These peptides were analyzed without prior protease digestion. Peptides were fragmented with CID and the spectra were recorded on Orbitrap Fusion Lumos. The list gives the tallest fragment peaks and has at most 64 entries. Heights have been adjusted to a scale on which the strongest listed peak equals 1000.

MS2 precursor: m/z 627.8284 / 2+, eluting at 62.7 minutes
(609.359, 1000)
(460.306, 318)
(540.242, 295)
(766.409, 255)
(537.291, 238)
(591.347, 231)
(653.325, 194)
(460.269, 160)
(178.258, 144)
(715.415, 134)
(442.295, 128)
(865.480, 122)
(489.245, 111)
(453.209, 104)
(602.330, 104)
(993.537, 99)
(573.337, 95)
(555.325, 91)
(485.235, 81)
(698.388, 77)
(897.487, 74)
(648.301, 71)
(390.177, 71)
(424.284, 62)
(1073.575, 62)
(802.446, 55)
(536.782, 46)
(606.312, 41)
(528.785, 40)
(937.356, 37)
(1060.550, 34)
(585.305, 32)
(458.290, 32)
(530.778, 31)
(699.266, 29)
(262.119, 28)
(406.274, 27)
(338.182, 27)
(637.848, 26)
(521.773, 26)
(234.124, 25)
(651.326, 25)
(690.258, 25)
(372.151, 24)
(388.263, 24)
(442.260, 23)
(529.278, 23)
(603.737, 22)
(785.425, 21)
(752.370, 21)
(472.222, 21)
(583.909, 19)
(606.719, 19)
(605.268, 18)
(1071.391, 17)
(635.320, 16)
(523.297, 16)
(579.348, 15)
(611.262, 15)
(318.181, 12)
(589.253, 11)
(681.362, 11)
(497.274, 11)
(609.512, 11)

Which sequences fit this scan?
{"NFQVLLSDRY": "99%"}

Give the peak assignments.
234.124 -> a2, 262.119 -> b2, 338.182 -> y2, 390.177 -> b3, 453.209 -> y3, 472.222 -> b4-17, 489.245 -> b4, 497.274 -> y8^2, 537.291 -> b9^2, 540.242 -> y4, 585.305 -> b5-17, 602.330 -> b5, 635.320 -> y5-18, 653.325 -> y5, 698.388 -> b6-17, 715.415 -> b6, 766.409 -> y6, 785.425 -> b7-17, 802.446 -> b7, 865.480 -> y7, 993.537 -> y8, 1073.575 -> b9

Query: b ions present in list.
b2, b3, b4, b5, b6, b7 and b9.

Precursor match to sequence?
With a calculated m/z of 627.8275, the error comes to +1.4 ppm.

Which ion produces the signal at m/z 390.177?
What appears at m/z 390.177 is b3, namely the first 3 residues (NFQ), charge 1+.